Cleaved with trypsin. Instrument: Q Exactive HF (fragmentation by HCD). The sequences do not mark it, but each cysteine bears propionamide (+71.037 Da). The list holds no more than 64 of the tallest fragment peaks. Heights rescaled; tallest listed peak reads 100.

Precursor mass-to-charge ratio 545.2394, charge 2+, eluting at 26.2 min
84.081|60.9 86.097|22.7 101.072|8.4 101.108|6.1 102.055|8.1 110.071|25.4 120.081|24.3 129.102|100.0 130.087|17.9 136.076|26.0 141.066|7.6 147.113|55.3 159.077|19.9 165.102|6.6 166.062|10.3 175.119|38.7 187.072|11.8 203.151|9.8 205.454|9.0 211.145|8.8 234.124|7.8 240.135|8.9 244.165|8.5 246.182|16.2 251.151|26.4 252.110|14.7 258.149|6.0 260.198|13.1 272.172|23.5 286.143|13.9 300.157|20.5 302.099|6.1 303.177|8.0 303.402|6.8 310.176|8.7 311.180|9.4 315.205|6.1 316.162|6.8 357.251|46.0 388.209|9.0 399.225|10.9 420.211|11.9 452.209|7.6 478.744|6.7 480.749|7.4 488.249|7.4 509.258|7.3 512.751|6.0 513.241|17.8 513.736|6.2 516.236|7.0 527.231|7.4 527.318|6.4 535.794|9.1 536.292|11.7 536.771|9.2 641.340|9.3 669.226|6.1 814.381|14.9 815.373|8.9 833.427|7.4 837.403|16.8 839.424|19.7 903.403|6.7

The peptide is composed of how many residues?
9 residues in total.

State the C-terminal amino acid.
K = lysine.

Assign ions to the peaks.
- y1-18, 129.10
- immonium K-17, 84.08
- y1, 147.11
- y3, 357.25
- immonium H, 110.07
- immonium L/I, 86.10
- a2, 159.08
- y1-17, 130.09
- parent-64(2+), 513.24
- y2, 260.20
- y7-64(2+), 420.21
- b2, 187.07
- y5, 641.34
- immonium E, 102.06
- y7(2+), 452.21
- y7, 903.40
- immonium K, 101.11
- b3, 302.10

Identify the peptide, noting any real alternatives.
GEDM(ox)M(ox)HPLK
Estimated confidence: 0.99
Not ruled out: n/a

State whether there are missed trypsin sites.
There are none.